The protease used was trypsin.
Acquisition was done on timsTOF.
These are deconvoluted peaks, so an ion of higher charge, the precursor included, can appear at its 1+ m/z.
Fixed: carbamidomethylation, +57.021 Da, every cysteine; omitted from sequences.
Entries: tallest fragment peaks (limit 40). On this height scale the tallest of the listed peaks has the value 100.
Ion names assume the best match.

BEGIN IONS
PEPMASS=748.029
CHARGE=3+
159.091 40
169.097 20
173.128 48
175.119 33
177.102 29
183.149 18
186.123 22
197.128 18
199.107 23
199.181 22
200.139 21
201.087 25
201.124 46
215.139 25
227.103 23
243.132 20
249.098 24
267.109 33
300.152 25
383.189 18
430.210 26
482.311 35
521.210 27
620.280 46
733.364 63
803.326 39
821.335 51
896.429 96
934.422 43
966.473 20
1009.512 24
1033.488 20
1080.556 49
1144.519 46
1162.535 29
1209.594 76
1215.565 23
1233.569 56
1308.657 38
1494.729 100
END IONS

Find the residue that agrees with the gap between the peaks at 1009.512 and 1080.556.
The separation is 71.044, consistent with alanine (A) at residue mass 71.037.

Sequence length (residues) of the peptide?
Residues: 19.

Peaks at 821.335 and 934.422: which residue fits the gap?
That is a gap of 113.087, so it matches leucine or isoleucine (L/I) (residue mass 113.084).

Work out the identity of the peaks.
{"175.119": "y1", "521.210": "y4", "620.280": "y5", "733.364": "y6", "896.429": "y7", "1009.512": "y8", "1080.556": "y9", "1209.594": "y10", "1308.657": "y11", "267.109": "b2", "821.335": "b7", "934.422": "b8", "1033.488": "b9", "1162.535": "b10", "1233.569": "b11", "249.098": "b2-H2O", "803.326": "b7-H2O", "1144.519": "b10-H2O", "1215.565": "b11-H2O", "201.087": "internal-EA", "430.210": "internal-LVCG"}

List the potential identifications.
Q(+0.98)HLCGSHLVEALYLVCGER, firm

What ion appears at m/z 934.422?
You are looking at b8 at m/z 934.422, which corresponds to the first 8 residues (QHLCGSHL), charge 1+.

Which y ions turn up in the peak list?
y1, y4, y5, y6, y7, y8, y9, y10 and y11.

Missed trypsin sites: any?
Count: 0.